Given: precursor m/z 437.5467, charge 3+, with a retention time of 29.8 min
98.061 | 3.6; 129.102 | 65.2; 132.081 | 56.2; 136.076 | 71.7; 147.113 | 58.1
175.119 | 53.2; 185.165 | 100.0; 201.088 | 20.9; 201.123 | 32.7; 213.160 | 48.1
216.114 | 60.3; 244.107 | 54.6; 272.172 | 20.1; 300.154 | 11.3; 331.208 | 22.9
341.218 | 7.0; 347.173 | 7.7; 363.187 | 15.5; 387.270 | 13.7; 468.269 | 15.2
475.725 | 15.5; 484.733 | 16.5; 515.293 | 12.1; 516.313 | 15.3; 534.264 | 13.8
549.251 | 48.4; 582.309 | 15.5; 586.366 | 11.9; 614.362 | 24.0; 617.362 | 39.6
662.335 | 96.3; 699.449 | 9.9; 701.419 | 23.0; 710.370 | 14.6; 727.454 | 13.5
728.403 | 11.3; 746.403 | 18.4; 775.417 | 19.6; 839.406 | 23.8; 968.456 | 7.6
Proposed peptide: GWVEEQNHGVR
Conf.: 99%
Chemical formula: C56H83N19O18
Calculated mass: 1309.6163 Da
Precursor mass error: +1.5 ppm
Matched intensity: 27%
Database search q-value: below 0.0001
Protein's organism: Mus musculus
Measured neutral mass: 1309.618 Da
Peak labels:
* 175.119 = y1
* 331.208 = y3
* 468.269 = y4
* 582.309 = y5
* 710.370 = y6
* 839.406 = y7
* 968.456 = y8
* 484.733 = y8^2
* 534.264 = y9^2
* 244.107 = b2
* 347.173 = y6-NH3^2
* 475.725 = y8-H2O^2
* 216.114 = a2
Further peaks fit a co-eluting peptide: VLIGESEK (2+, m/z 437.75): y1 147.113, b2 213.160, y3 363.187, y5 549.251, y6 662.335, y7 775.417

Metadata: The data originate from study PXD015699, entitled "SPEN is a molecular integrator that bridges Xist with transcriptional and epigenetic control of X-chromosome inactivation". The sample was prepared from Mus musculus. The sample: material: nuclear extract; extract: GFP-trap immunoprecipitate. Digested with trypsin. Fragment spectra were generated by HCD and measured on Q Exactive HF-X.